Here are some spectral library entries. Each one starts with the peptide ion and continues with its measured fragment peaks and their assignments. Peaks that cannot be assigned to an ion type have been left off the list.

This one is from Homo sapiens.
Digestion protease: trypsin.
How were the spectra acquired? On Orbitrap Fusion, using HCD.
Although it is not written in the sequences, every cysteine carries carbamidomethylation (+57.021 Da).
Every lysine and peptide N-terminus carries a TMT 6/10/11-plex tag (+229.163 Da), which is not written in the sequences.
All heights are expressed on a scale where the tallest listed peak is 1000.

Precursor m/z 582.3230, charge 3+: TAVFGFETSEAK
(102.0550,129) [E immonium]|(120.0807,641) [F immonium]|(161.0917,40) [int(TS-CO)]|(171.0761,63) [int(TS-H2O)]|(177.1020,73) [int(FG-CO)]|(189.0871,78) [int(TS)]|(199.0708,57) [int(SE-H2O)]|(205.0969,55) [int(FG)]|(217.0817,120) [int(SE)]|(230.1699,157) [intact tag]|
(277.1182,56) [int(FE)]|(376.2755,559) [y(1)]|(402.2548,144) [b(2)]|(447.3127,744) [y(2)]|(473.3279,71) [a(3)]|(501.3235,401) [b(3)]|(558.3447,64) [y(3)-H2O]|(576.3549,372) [y(3)]|(645.3734,36) [y(4)-H2O]|(648.3918,241) [b(4)]|
(663.3882,380) [y(4)]|(705.4138,1000) [b(5)]|(764.4357,317) [y(5)]|(824.4879,121) [a(6)]|(852.4823,476) [b(6)]|(875.4659,64) [y(6)-H2O]|(893.4764,80) [y(6)]|(953.5246,39) [a(7)]|(981.5246,268) [b(7)]|(1082.5715,54) [b(8)]
Conf.: 0.99

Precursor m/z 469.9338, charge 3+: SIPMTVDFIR
(120.0807,36) [F immonium]|(158.0923,20) [y(1)-NH3]|(173.1284,68) [int(TV-CO)]|(175.1189,120) [y(1)]|(187.1077,10) [int(VD-CO)]|(201.1231,19) [int(TV)]|(215.1024,12) [int(VD)]|(230.1701,25) [intact tag]|(235.1075,23) [int(DF-CO)]|(263.1023,32) [int(DF)]|
(271.1762,52) [y(2)-NH3]|(288.2029,34) [y(2)]|(316.1500,26) [int(TVD)]|(317.2019,158) [b(1)]|(362.1709,14) [int(VDF)]|(402.2910,131) [a(2)]|(412.2756,37) [b(2)-H2O]|(418.2442,20) [y(3)-NH3]|(430.2859,1000) [b(2)]|(435.2708,277) [y(3)]|
(463.2182,12) [int(TVDF)]|(480.7535,15) [y(8)-H2O 2+]|(527.3388,33) [b(3)]|(533.2716,24) [y(4)-NH3]|(550.2983,426) [y(4)]|(630.3848,72) [a(4)]|(649.3671,207) [y(5)]|(658.3796,231) [b(4)]|(731.4319,29) [a(5)]|(732.4093,19) [y(6)-H2O]|
(741.4174,89) [b(5)-H2O]|(750.4146,289) [y(6)]|(759.4272,88) [b(5)]|(863.4447,53) [y(7)-H2O]|(881.4552,47) [y(7)]
Conf.: 0.99

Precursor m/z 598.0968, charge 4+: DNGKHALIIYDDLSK
(110.0712,161) [H immonium]|(136.0756,212) [Y immonium]|(230.1701,226) [intact tag]|(337.5307,328) [b(5) 3+]|(361.2098,722) [b(6) 3+]|(376.2753,372) [y(1)]|(394.1242,89) [int(YDD)]|(398.9043,725) [b(7) 3+]|(436.5991,434) [b(8) 3+]|(463.3076,1000) [y(2)]|
(474.2939,70) [b(9) 3+]|(505.7923,180) [b(5) 2+]|(541.3116,265) [b(6) 2+]|(566.9929,77) [b(11) 3+]|(576.3920,237) [y(3)]|(605.3331,79) [b(12) 3+]|(605.6669,115) [b(12) 3+ iso1]|(654.3962,591) [b(8) 2+]|(691.4193,233) [y(4)]|(710.9387,248) [b(9) 2+]|
(806.4471,328) [y(5)]|(849.9818,73) [b(11) 2+]|(907.4969,284) [b(12) 2+]|(951.4933,67) [y(6)-H2O]|(969.5086,286) [y(6)]|(1082.5929,67) [y(7)]
Conf.: 0.99